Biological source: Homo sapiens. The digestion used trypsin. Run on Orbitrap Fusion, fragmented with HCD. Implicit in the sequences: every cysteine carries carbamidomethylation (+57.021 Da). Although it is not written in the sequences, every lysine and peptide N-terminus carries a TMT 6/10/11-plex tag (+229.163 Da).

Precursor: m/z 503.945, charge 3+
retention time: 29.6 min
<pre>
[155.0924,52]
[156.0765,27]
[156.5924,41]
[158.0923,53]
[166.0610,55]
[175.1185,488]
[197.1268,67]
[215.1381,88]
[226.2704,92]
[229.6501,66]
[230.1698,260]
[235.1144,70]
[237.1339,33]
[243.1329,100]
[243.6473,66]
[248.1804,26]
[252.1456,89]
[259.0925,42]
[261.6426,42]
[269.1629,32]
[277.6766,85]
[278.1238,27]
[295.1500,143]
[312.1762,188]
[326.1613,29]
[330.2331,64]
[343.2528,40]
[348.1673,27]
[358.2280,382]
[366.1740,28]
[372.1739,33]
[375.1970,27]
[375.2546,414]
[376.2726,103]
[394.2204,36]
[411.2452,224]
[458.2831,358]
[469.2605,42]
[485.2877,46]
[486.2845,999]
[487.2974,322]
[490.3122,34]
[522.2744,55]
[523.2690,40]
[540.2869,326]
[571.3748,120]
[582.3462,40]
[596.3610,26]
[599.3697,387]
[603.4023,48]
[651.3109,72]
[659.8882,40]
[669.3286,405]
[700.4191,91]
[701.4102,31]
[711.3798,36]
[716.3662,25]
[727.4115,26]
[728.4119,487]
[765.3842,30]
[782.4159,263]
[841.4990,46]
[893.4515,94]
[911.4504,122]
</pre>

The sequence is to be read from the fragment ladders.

The uncharged mass of the precursor at m/z 503.945 (3+) is 1508.813 Da.

In the y series, reading runs from the C-terminus and begins at water plus a proton (19.018):
y1 175.1185: +156.1007 = R
y2 312.1762: +137.0577 = H
y3 411.2452: +99.0690 = V
y4 540.2869: +129.0417 = E
y5 669.3286: +129.0417 = E
y6 782.4159: +113.0873 = L/I
y7 911.4504: +129.0345 = E
Beyond the last y ion, up to the whole peptide (MH+): 598.37 = residues left unassigned

b ions in order from the N-terminus, measured from a proton (1.007):
b1 358.2280: +357.2207 = Q with the terminal +229.16
b2 486.2845: +128.0565 = Q
b3 599.3697: +113.0852 = L/I
b4 728.4119: +129.0422 = E
b5 841.4990: +113.0871 = L/I

matched_peptide = QQLELEEVHR; calculated_mass = 1508.815 Da. The steps do not tell L from I, so the letters chosen there are not shown by the ladders.

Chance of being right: 0.99
Assignments:
156.5924 → y2^2+
158.0923 → y1-NH3
175.1185 → y1
215.1381 → LE-CO internal
230.1698 → cleaved tag
237.1339 → VH internal
243.1329 → LE internal
259.0925 → EE internal
261.6426 → y4-H2O^2+
295.1500 → y2-NH3
312.1762 → y2
326.1613 → y5-H2O^2+
330.2331 → a1
348.1673 → EVH-H2O internal
358.2280 → b1
366.1740 → EVH internal
372.1739 → ELE internal
394.2204 → y3-NH3
411.2452 → y3
469.2605 → b2-NH3
486.2845 → b2
522.2744 → y4-H2O
540.2869 → y4
571.3748 → a3
582.3462 → b3-NH3
599.3697 → b3
669.3286 → y5
700.4191 → a4
711.3798 → b4-NH3
728.4119 → b4
765.3842 → y6-NH3
782.4159 → y6
841.4990 → b5
893.4515 → y7-H2O
911.4504 → y7